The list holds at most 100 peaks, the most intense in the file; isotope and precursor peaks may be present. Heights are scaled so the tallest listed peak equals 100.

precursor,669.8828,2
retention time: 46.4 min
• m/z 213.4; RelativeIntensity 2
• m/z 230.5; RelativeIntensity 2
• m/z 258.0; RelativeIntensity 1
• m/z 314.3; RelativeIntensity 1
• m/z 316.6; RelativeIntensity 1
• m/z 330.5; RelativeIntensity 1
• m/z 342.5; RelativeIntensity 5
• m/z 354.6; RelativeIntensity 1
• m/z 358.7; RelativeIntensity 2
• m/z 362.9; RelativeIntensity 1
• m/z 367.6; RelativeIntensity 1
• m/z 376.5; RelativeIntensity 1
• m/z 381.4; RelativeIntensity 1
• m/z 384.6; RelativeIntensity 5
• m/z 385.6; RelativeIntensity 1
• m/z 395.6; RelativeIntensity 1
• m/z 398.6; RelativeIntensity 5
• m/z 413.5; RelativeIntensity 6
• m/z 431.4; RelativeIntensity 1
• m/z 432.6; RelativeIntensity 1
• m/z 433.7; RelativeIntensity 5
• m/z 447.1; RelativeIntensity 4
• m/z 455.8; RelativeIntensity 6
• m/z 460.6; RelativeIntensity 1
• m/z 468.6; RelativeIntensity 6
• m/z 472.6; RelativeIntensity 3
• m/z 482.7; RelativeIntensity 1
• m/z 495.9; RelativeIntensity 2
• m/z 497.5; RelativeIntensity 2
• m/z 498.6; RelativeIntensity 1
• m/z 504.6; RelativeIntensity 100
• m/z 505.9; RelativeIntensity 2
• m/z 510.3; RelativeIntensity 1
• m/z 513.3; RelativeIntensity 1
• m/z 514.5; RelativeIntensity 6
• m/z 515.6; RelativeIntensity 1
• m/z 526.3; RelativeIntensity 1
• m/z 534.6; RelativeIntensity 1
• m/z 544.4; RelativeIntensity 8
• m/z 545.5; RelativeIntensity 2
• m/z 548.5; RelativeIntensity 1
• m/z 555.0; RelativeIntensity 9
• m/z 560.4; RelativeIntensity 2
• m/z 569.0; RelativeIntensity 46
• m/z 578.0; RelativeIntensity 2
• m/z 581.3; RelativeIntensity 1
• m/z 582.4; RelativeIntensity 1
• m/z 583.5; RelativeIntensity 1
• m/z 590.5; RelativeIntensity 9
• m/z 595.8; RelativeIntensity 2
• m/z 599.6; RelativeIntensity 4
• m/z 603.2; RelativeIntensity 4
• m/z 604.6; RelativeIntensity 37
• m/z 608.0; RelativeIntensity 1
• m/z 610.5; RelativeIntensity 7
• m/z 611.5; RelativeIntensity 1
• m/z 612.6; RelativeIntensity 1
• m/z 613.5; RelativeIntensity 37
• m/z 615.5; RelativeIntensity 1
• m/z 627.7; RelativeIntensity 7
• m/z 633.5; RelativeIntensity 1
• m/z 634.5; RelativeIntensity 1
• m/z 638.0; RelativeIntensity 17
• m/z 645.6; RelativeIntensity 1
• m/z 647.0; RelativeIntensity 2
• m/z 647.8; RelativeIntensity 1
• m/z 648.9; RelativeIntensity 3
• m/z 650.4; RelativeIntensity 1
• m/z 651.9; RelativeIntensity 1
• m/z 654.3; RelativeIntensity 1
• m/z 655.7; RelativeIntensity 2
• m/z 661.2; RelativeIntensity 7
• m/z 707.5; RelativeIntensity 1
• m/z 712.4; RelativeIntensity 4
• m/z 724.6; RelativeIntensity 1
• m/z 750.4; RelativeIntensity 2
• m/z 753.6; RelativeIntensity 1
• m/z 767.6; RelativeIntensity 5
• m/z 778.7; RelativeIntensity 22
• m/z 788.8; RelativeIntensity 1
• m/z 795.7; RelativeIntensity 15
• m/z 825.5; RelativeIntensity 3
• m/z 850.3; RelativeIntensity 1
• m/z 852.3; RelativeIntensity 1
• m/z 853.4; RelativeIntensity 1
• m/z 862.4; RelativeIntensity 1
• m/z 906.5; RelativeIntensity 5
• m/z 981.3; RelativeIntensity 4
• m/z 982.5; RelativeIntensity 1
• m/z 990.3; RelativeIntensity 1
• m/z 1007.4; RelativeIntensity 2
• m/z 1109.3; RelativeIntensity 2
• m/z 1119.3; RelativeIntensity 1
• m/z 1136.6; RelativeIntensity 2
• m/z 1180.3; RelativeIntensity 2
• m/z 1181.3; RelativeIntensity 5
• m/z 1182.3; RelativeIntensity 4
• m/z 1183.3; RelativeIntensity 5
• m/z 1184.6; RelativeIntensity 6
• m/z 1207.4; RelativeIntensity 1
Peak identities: 544.4 = y_5 | 825.5 = y_8 | 514.5 = b_2 | 627.7 = b_3 | 795.7 = b_5 | 504.6 = b_7^2 | 1136.6 = b_8 | 569.0 = b_8^2 | 604.6 = b_9^2 | 497.5 = b_2-NH3 | 610.5 = b_3-NH3 | 778.7 = b_5-NH3 | 599.6 = a_3 | 661.2 = prec-H2O^2 | 515.6 = b_2 iso1 | 545.5 = y_5 iso1 | 611.5 = b_3-NH3 iso1
Proposed peptide: [+229.1629]-QRLPAPDEAI
Confidence in the match: 0.99
PTMs: a TMT 6/10/11-plex tag on the N-terminus
Molecular formula: C56[13C]4H100N15[15N]O18
Calculated monoisotopic mass: 1337.7506 Da
Error: +0.3 ppm
Bonds covered: 6 of 9
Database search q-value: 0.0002
From protein: Glycogen phosphorylase, muscle form (PYGM, P11217)
Species: Homo sapiens
Precursor neutral mass: 1337.751 Da
Order not fixed by the main ion series: Q1-R2, P4-A5, P6-D7

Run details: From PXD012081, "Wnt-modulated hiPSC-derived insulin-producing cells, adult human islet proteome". Organism: Homo sapiens. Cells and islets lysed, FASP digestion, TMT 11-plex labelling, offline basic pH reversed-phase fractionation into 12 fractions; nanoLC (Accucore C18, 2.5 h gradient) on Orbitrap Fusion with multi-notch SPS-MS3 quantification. Experimental condition: run type: fraction series; material: hiPSC-derived pancreatic endocrine cells and adult pancreatic islets (mixed in TMT pool); extract: basic pH reversed-phase peptide fraction. Protease used: trypsin. MS2 spectra: CID, acquired on Orbitrap Fusion. Fragment m/z values are accurate only to about 0.5.